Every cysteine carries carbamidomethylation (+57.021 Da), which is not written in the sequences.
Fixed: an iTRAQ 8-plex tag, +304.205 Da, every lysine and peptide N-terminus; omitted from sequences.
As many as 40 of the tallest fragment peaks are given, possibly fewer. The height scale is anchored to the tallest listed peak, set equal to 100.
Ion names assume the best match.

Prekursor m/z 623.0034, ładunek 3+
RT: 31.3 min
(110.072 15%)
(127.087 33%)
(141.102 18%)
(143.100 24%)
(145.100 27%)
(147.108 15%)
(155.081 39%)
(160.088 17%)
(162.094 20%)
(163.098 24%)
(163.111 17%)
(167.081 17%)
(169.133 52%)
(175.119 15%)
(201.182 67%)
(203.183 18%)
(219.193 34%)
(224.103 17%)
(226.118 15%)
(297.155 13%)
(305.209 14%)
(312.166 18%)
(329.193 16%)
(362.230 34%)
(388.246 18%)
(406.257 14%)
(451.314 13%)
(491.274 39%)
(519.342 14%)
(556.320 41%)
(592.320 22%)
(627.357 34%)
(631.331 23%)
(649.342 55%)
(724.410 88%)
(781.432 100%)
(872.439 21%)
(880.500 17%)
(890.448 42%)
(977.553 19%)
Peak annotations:
m/z 175.119: y1
m/z 329.193: y3
m/z 556.320: y6
m/z 627.357: y7
m/z 724.410: y8
m/z 781.432: y9
m/z 880.500: y10
m/z 977.553: y11
m/z 362.230: b1
m/z 491.274: b2
m/z 592.320: b3
m/z 649.342: b4
m/z 890.448: b7
m/z 312.166: y3-17
m/z 631.331: b4-18
m/z 872.439: b7-18
m/z 127.087: internal GP-28
m/z 155.081: internal GP
m/z 226.118: internal GPA
m/z 297.155: internal PAGA
Peptide call: GETGPSGPVGPAGAVGPR
Certainty: confident
Not ruled out: none
Modifications: only the fixed ones; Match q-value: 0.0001; From protein: Collagen alpha-2(I) chain (COL1A2, P08123); Species: Homo sapiens; Observed mass: 1865.988 Da

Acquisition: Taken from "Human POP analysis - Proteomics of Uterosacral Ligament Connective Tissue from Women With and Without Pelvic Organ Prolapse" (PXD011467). Origin (species): Homo sapiens. Sample conditions: material: uterosacral ligament connective tissue. Digested with trypsin. Run on Q Exactive.